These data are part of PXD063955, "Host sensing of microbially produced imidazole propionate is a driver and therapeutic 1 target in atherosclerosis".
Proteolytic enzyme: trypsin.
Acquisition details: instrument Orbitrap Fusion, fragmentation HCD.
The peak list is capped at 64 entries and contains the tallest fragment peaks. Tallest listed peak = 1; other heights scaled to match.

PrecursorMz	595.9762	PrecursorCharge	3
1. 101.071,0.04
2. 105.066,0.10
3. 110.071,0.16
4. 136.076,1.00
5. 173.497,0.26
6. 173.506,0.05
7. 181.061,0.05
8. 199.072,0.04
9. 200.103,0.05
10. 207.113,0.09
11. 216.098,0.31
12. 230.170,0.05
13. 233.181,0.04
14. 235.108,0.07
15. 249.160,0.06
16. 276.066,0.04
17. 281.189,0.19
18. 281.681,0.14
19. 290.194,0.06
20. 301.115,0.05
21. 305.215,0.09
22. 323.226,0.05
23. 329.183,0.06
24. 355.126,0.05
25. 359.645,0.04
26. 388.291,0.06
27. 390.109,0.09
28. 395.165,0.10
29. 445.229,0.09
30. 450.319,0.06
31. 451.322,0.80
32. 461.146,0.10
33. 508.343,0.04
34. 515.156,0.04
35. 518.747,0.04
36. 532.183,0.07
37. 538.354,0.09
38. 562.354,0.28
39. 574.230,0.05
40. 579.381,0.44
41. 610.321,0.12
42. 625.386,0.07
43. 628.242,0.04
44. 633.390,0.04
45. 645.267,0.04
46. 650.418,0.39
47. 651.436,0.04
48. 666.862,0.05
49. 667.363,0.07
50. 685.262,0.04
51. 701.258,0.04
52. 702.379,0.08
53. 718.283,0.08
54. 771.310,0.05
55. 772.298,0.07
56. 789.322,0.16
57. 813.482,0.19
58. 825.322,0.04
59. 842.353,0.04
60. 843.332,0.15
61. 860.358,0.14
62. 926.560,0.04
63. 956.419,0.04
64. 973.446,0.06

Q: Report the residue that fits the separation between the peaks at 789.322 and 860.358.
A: The gap is 71.036, which matches alanine (A), residue mass 71.037.

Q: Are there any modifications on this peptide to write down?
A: Yes. To be listed: carbamidomethylation on C4 and a TMTpro tag on K13.

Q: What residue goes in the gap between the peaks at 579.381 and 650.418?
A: The match is alanine (A): gap 71.037, residue mass 71.037.

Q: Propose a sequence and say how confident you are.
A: SQIC(+57.02)DNAALYAQK(+304.21)
Confidence: 0.99
Close rivals: none

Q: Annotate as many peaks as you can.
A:
136.076: imm Y
451.322: y1
579.381: y2
650.418: y3
216.098: b2
562.354: y2-NH3
813.482: y4
789.322: b7
843.332: b8-NH3
860.358: b8
281.681: y2-NH3++
461.146: internal-C(+57.02)DNA
207.113: internal-YA-CO
305.215: whole tag
390.109: internal-C(+57.02)DN
718.283: b6
235.108: internal-YA
772.298: b7-NH3
973.446: b9
290.194: y2++
329.183: b3
771.310: b7-H2O
301.115: internal-DNA
200.103: internal-AQ
926.560: y5
276.066: internal-C(+57.02)D
701.258: b6-NH3
101.071: imm Q
842.353: b8-H2O
199.072: b2-NH3
956.419: b9-NH3
633.390: y3-NH3

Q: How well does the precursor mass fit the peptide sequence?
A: Theoretical m/z 595.9757; mass error +0.9 ppm.

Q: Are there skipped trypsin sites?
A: Zero missed sites.

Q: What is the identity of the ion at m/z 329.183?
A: The m/z 329.183 peak is b3, meaning the first 3 residues (SQI), charge 1+.